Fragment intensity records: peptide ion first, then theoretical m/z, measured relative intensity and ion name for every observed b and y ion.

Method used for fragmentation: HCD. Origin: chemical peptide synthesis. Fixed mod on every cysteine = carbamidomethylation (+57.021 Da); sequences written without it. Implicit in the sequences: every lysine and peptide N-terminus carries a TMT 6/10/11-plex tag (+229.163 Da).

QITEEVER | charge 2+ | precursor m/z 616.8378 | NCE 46
175.119	999	y1
304.162	100	y2
358.229	729	b1
403.230	220	y3
471.313	320	b2
532.273	180	y4
572.361	230	b3
661.315	60	y5
701.403	380	b4
762.363	80	y6
830.446	290	b5
875.447	80	y7
929.514	20	b6

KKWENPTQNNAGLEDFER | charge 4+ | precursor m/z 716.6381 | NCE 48
175.119	999	y1
226.119	80	y3^2+
294.218	70	b1^2+
304.162	100	y2
315.567	80	b2^3+
377.593	60	b3^3+
420.607	340	b4^3+
451.230	749	y3
458.622	490	b5^3+
472.847	130	b2^2+
490.973	140	b6^3+
524.655	70	b7^3+
565.886	110	b3^2+
566.257	280	y4
567.341	50	b8^3+
587.428	200	b1
630.408	330	b4^2+
687.429	559	b5^2+
695.299	200	y5
735.955	70	b6^2+
808.384	60	y6
865.405	290	y7
936.442	100	y8
1164.528	30	y10

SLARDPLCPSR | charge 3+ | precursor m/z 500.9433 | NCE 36
175.119	330	y1
180.106	20	y3^2+
262.151	20	y2
317.202	50	b1
329.216	170	b4^2+
359.204	240	y3
365.189	60	y6^2+
386.729	999	b5^2+
422.703	20	y7^2+
430.286	120	b2
435.256	60	b6^2+
491.798	180	b7^2+
519.234	270	y4
536.272	20	y9^2+
571.813	210	b8^2+
592.814	30	y10^2+
620.339	30	b9^2+
632.318	100	y5
663.856	110	b10^2+
729.371	889	y6
772.451	20	b5
844.398	60	y7

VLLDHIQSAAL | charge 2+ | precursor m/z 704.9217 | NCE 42
132.102	10	y1
203.139	20	y2
329.239	100	b1
404.250	599	b5^2+
442.323	110	b2
460.792	60	b6^2+
524.821	60	b7^2+
555.407	90	b3
568.337	20	b8^2+
670.434	999	b4
807.493	200	b5
920.577	20	b6

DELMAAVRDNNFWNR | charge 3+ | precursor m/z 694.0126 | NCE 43
175.119	969	y1
289.162	190	y2
345.197	669	b1
474.240	949	b2
475.241	320	y3
558.308	90	b8^2+
561.265	20	y8^2+
587.324	999	b3
610.800	20	y9^2+
615.821	100	b9^2+
622.310	120	y4
672.843	140	b10^2+
718.364	689	b4
729.864	360	b11^2+
736.353	90	y5
747.357	30	y12^2+
789.401	809	b5
803.398	60	b12^2+
803.899	100	y13^2+
850.395	320	y6
860.439	340	b6
868.420	100	y14^2+
953.459	40	b14^2+
959.507	50	b7
965.422	150	y7

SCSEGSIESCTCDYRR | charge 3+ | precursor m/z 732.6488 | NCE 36
175.119	779	y1
247.645	999	y3^2+
305.159	70	y4^2+
317.202	120	b1
331.220	70	y2
385.174	50	y5^2+
435.698	80	y6^2+
494.283	160	y3
515.713	50	y7^2+
559.229	480	y8^2+
564.265	160	b3
693.307	310	b4
750.329	240	b5
752.319	420	y12^2+
837.361	929	b6
940.372	180	y15^2+
950.445	340	b7
1011.414	340	b15^2+
1079.488	370	b8
1117.451	90	y8
1166.520	100	b9
1702.656	120	b13

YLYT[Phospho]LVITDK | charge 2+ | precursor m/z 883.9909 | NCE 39
376.276	999	y1
393.234	639	b1
491.303	150	y2
506.318	509	b2
592.350	190	y3
669.381	200	b3
705.434	260	y4
804.503	180	y5
917.587	100	y6

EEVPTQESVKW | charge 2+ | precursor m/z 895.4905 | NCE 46
359.213	629	b1
488.255	999	b2
562.355	130	y2
587.324	210	b3
661.423	20	y3
684.377	20	b4
748.456	30	y4
785.424	20	b5
877.498	10	y5
913.483	10	b6
1042.525	10	b7